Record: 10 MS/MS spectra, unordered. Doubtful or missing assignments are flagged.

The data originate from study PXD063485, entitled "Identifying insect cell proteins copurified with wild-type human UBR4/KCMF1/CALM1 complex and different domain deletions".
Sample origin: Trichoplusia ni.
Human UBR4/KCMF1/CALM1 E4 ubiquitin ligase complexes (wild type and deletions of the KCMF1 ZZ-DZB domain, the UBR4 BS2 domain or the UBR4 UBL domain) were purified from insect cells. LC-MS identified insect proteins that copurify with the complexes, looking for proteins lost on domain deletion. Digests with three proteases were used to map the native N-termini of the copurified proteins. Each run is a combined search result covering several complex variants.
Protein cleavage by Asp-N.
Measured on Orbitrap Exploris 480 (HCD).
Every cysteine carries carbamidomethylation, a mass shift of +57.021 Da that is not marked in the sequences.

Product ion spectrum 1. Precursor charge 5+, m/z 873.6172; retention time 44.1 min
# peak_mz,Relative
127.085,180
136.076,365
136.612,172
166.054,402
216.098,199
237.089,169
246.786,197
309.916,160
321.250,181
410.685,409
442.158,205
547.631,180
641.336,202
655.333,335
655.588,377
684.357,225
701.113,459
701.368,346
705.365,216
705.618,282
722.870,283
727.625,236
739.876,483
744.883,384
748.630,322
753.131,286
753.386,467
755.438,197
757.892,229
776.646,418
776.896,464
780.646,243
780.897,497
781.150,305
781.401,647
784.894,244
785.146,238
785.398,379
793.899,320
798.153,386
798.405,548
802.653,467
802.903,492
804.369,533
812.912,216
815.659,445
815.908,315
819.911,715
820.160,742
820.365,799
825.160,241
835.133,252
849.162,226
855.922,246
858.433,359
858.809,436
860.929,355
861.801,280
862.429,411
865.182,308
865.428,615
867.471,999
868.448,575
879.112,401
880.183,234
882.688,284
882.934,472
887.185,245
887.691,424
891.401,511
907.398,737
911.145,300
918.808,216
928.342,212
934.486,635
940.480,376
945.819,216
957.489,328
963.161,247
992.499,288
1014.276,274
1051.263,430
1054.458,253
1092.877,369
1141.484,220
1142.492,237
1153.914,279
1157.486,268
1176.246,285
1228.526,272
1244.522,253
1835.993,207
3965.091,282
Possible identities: no peptide assigned

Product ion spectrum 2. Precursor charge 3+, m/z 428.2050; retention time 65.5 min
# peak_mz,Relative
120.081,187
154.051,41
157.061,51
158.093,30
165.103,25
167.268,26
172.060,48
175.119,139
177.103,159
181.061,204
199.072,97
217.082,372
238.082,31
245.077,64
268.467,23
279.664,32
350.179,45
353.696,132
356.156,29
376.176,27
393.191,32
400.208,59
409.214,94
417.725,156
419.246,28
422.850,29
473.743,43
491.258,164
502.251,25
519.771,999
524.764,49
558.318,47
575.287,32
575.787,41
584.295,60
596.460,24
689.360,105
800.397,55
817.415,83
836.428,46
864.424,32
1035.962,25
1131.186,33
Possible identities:
#1 DEGFQMRMLR [99%]
Interpreted peaks:
imm(F): 120.081
y1-NH3: 158.093
y1: 175.119
a2: 217.082
b2: 245.077
y4-NH3²⁺: 279.664
y5²⁺: 353.696
y6-NH3²⁺: 409.214
y6²⁺: 417.725
y3: 419.246
y7²⁺: 491.258
y8²⁺: 519.771
y4-NH3: 558.318
y9-H2O²⁺: 575.287
y9-H2O²⁺ iso1: 575.787
y9²⁺: 584.295
y5-NH3: 689.360
y6-NH3: 817.415

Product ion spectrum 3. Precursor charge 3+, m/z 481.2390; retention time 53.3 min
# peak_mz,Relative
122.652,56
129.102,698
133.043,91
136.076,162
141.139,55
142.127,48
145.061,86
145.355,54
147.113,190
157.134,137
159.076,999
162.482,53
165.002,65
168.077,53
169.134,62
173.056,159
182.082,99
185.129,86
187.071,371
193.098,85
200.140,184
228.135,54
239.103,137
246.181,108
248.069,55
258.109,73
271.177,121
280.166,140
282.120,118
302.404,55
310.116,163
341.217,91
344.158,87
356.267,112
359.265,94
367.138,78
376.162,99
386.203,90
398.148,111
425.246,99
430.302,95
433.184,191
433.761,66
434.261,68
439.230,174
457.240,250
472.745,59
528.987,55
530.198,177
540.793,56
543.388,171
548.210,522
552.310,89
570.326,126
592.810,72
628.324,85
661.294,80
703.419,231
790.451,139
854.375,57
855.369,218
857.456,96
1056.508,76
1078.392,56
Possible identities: none found

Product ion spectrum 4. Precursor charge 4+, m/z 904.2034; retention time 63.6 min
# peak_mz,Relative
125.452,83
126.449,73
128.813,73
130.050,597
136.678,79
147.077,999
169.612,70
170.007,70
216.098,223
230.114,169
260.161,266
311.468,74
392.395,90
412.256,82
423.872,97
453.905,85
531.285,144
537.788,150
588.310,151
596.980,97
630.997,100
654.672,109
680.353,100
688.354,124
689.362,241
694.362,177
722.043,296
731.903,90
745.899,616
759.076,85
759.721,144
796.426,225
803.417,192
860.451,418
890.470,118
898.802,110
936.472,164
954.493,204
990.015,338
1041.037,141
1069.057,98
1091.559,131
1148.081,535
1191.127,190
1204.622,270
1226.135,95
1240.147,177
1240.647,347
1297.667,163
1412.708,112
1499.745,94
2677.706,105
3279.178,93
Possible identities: unknown

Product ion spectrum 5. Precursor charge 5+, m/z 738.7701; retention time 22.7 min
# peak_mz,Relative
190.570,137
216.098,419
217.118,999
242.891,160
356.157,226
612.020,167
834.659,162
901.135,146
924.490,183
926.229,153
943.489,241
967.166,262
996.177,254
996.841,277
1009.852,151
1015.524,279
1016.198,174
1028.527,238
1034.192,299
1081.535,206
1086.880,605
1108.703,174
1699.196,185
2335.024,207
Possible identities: not identified

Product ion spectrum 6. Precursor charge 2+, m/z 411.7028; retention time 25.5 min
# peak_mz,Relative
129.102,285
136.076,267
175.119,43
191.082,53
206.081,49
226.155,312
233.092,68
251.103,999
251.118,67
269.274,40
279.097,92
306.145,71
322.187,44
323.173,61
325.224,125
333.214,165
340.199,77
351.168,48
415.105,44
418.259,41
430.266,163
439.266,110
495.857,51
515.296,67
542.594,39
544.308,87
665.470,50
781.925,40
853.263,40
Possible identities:
#1 DYNPKVS [75%]
Interpreted peaks:
imm(Y): 136.076
PK internal: 226.155
a2: 251.103
b2: 279.097
PKV internal: 325.224
y3: 333.214
NPK internal: 340.199
y4: 430.266
NPKV internal: 439.266
y5: 544.308

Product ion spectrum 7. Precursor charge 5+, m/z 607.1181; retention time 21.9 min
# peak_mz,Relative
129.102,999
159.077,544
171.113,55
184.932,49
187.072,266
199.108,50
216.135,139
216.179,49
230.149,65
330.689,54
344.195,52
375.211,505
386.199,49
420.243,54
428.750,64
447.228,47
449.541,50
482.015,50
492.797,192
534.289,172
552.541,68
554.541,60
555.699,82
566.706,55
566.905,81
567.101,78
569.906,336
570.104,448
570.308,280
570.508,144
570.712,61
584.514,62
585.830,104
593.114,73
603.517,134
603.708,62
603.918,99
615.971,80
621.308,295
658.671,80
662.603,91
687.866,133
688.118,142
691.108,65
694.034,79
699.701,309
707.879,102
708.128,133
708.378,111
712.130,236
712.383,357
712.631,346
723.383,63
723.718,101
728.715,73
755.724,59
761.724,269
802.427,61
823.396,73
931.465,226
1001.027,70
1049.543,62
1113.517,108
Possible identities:
#1 DAPTNKTVSKKPVNRAQMGSGDSKNTTKA [90%]
Interpreted peaks:
a2: 159.077
b2: 187.072
TNK internal: 344.195
y7²⁺: 375.211
y4: 420.243
y5: 534.289
y27⁵⁺: 569.906
y27⁵⁺ iso1: 570.104
y27⁵⁺ iso2: 570.308
y27⁵⁺ iso3: 570.508
b11²⁺: 585.830
parent-H2O⁵⁺: 603.517
parent-NH3⁵⁺: 603.708
y18³⁺: 621.308
b21³⁺: 723.383
b21³⁺ iso1: 723.718
b22³⁺: 761.724
y23³⁺: 802.427
y18²⁺: 931.465

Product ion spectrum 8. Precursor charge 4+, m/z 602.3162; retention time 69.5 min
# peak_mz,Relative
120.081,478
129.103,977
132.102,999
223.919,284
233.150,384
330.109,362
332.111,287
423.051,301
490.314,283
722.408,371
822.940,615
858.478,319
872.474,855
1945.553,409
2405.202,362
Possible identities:
#1 DNSLLNSKRKSSISNVVSEDTL [60%]
Interpreted peaks:
y1: 132.102
y2: 233.150
SED internal: 332.111
b13²⁺: 722.408
b15²⁺: 822.940
b16²⁺: 872.474

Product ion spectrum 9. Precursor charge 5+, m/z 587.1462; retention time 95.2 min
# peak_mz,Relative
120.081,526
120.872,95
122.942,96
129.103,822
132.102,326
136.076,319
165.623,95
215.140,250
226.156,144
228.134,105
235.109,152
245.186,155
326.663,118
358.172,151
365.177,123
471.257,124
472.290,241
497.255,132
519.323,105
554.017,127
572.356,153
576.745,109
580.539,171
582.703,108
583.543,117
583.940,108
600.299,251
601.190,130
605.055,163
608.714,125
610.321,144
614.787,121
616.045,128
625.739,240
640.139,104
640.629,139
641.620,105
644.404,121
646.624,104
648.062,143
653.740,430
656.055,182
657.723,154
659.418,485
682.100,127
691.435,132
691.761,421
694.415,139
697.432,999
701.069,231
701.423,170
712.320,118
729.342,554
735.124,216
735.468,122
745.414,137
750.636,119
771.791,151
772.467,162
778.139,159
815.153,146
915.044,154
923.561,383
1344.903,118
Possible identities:
#1 DNKLEEINTLNRVPKLTVRVPKELL [90%]
Interpreted peaks:
y1: 132.102
y2: 245.186
b3: 358.172
b6²⁺: 365.177
b4: 471.257
y9-NH3²⁺: 519.323
parent-H2O⁵⁺: 583.543
b5: 600.299
y16³⁺: 625.739
y17³⁺: 659.418
y18³⁺: 697.432
b6-NH3: 712.320
b6: 729.342
y19³⁺: 735.124
y20³⁺: 778.139

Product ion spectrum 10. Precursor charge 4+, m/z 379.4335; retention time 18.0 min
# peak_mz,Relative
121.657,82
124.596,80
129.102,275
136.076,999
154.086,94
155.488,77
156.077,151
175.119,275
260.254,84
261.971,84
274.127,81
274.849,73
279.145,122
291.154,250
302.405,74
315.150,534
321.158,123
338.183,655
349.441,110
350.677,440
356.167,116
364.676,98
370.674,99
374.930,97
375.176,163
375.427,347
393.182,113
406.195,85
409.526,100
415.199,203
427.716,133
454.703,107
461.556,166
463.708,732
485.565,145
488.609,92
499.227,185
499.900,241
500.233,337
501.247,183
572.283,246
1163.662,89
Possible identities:
#1 DRERDRDAYYR [95%]
Interpreted peaks:
imm(Y): 136.076
y1: 175.119
b4²⁺: 279.145
b7³⁺: 315.150
y2-NH3: 321.158
y2: 338.183
y10⁴⁺: 350.677
parent-H2O⁴⁺: 374.930
parent-NH3⁴⁺: 375.176
b9³⁺: 393.182
b6-NH3²⁺: 406.195
y9³⁺: 415.199
b7-NH3²⁺: 463.708
b8-NH3²⁺: 499.227
y3: 501.247
y4: 572.283